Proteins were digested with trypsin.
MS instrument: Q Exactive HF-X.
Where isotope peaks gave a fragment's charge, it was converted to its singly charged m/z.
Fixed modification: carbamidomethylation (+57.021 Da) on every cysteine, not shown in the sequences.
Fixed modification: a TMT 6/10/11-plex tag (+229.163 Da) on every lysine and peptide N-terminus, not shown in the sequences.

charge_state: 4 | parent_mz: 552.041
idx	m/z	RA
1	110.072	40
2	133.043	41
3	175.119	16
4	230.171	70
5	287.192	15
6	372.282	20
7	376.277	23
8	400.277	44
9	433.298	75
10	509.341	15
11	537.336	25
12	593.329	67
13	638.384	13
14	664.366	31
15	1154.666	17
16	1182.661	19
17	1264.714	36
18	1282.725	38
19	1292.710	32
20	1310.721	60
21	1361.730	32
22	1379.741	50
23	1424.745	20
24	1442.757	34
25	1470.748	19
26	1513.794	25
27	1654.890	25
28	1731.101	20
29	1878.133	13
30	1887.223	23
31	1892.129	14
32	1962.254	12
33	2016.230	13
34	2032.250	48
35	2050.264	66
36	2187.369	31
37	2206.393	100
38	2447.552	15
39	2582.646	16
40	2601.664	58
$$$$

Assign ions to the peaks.
Imm-H 110.07, Imm-C(cam) 133.04, intact tag 230.17, b1 287.19, a2 372.28, y1 376.28, b2 400.28, y2 433.30, a3 509.34, b3 537.34, y3 593.33, b4 638.38, y4 664.37, a9 1154.67, b9 1182.66, a10 1282.73, b10-H2O 1292.71, b10 1310.72, a11 1442.76, b11 1470.75

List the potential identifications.
GIHTGARPYQCAACGK [99%]

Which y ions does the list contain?
y1, y2, y3 and y4.

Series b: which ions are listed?
b1, b2, b3, b4, b9, b10 and b11.

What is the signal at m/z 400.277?
m/z 400.277 is assigned as b2, that is, the first 2 residues (GI), charge 1+.